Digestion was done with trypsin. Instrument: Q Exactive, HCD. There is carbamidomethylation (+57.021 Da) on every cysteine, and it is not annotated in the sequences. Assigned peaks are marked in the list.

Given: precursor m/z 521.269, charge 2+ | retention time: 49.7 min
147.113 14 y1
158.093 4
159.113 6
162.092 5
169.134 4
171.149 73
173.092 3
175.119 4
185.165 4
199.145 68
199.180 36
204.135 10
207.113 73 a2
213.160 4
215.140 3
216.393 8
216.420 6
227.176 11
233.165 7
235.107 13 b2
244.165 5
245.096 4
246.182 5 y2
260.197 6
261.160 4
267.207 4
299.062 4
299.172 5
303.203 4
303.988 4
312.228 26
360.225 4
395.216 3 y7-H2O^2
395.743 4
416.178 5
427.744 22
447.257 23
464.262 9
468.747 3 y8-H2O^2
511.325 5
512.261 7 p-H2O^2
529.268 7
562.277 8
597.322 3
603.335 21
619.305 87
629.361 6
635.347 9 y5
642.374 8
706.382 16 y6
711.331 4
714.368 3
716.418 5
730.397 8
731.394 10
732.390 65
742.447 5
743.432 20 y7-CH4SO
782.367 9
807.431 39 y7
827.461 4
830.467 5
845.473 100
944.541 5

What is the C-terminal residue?
It is lysine (K).

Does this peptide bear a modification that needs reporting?
Yes. To be listed: oxidation on M5.

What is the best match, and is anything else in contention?
SFTAM(ox)ELVK
Estimated confidence: near certain, 99%

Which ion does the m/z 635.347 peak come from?
It is y5 at m/z 635.347: the last 5 residues (MELVK), charge 1+.

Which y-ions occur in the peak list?
y1, y2, y5, y6 and y7.